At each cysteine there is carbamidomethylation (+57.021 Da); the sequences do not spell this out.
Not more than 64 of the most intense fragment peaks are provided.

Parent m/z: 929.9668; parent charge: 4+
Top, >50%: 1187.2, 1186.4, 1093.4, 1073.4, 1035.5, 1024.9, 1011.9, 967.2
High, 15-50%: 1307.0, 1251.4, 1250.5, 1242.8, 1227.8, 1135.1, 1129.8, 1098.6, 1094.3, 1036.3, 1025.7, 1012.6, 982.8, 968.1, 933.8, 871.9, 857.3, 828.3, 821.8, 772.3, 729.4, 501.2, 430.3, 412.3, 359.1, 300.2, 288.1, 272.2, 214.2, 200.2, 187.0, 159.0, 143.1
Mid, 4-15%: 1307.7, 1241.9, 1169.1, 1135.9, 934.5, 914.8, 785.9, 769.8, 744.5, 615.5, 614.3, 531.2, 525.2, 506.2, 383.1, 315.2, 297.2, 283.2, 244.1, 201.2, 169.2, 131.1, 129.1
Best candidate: AAATGELASFGELQWHDGYAVTIVVAAENYPGRPR
ID confidence: high
Modifications: none
Monoisotopic mass: 3715.8383 Da
Precursor mass error: -0.1 ppm
Explained intensity: 54%
Backbone bonds with an ion: 19 of 34
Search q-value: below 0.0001
Protein: Phosphoribosylamine--glycine ligase (purD, I7GFT2)
Species: Mycolicibacterium smegmatis
Neutral mass: 3715.838 Da
Residues the ladder does not order: G5-E6, G18-A20, V21-V24, V25-E28, N29-R33, P34-R35
Matched peaks: {"1093.4": "y_20++", "1035.5": "y_28+++", "1011.9": "y_27+++", "1073.4": "y_29+++", "1186.4": "y_21++", "967.2": "y_18++", "1024.9": "y_19++", "1250.5": "y_22++", "933.8": "y_25+++", "143.1": "b_2", "982.8": "y_26+++", "159.0": "Imm-W", "1135.1": "y_31+++", "430.3": "y_7++", "272.2": "y_2", "214.2": "b_3", "1307.0": "y_23++", "821.8": "y_15++", "729.4": "y_20+++", "772.3": "b_9", "501.2": "b_6", "615.5": "y_11++", "315.2": "b_4", "297.2": "b_4-H2O", "914.8": "y_24+++", "614.3": "b_7"}

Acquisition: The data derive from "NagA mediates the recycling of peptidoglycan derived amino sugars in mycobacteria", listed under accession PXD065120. The specimen is from Mycolicibacterium smegmatis. Recorded for this sample: material: whole cells; medium: Middlebrook 7H9; time: mid-exponential phase (OD600 0.8); genotype: wild type. Proteolysis was carried out with trypsin. The mass spectrometer was Orbitrap Fusion. Fragment tolerance: 0.5 m/z.